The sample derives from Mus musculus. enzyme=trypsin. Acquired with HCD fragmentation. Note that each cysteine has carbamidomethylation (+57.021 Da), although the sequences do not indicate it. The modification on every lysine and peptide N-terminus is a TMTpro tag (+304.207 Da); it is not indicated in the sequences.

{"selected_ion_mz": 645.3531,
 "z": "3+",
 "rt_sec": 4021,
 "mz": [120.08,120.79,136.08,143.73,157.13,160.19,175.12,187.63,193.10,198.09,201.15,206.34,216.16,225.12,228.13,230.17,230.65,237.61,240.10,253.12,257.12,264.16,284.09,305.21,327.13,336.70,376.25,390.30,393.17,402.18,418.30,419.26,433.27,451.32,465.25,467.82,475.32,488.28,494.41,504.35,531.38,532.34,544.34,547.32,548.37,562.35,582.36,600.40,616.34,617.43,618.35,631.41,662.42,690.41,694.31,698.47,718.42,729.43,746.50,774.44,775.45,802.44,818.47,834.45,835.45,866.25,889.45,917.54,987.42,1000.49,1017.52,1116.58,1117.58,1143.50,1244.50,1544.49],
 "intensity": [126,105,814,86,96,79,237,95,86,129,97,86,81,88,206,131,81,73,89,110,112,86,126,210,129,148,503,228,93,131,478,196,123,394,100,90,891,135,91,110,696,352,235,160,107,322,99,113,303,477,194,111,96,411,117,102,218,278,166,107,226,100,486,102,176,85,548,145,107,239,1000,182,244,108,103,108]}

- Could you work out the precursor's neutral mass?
  By the relation M = (m/z − 1.00728) × 3, M is 1933.037 Da.

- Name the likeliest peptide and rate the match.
  AVSQQVQCIQEALR (confidence 99%)

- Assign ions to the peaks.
  175.12 y1; 305.21 cleaved tag; 376.25 b1; 402.18 internal-QCI; 475.32 b2; 488.28 y4; 544.34 b3-H2O; 562.35 b3; 616.34 y5; 662.42 a4; 690.41 b4; 729.43 y6; 818.47 b5; 889.45 y7; 917.54 b6; 1000.49 y8-NH3; 1017.52 y8; 1116.58 y9; 1117.58 y9 isotope

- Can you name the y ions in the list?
  y1, y4, y5, y6, y7, y8 and y9.

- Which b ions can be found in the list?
  b1, b2, b3, b4, b5 and b6.

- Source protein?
  Cytoplasmic dynein 1 heavy chain 1 (Dync1h1, Q9JHU4), residues 1968 to 1981.